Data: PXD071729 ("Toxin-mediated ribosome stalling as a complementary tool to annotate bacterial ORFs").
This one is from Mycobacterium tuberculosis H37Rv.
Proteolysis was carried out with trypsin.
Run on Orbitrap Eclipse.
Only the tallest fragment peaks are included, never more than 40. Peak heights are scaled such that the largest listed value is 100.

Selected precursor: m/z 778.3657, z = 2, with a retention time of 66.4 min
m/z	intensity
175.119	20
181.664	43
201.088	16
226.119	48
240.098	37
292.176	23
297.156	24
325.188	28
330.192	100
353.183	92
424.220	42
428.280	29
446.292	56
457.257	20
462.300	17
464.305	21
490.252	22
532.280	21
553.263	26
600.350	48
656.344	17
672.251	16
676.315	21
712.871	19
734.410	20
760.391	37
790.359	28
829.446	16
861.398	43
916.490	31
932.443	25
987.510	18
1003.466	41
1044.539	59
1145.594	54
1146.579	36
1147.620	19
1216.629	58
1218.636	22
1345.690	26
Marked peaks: 490.252: y4+, 676.315: y6+ +GE, 790.359: y7+ +N, 861.398: y8+ +A, 1003.466: y10+ +AA, 240.098: b2+ +[Gln->pyro-Glu]-QQ, 353.183: b3+ +L, 424.220: b4+ +A, 553.263: b5+ +E, 325.188: a3+
Top candidate: [Gln->pyro-Glu]-QQLAEAAANGEDIDK
How sure: 0.99
Molecular formula: C64H102N18O27
Mass error: +0.4 ppm
Taxon: Mycobacterium tuberculosis
Measured neutral mass: 1554.717 Da
Stretches of unproven order: Q1-Q2, G10-E11, D12-K15
Further peaks fit a co-eluting peptide: LPQATGASTQPQLSR [z=2] - 175.119: y1+, 600.350: y5+, 916.490: y8+, 1044.539: y10+, 1145.594: y11+, 1216.629: y12+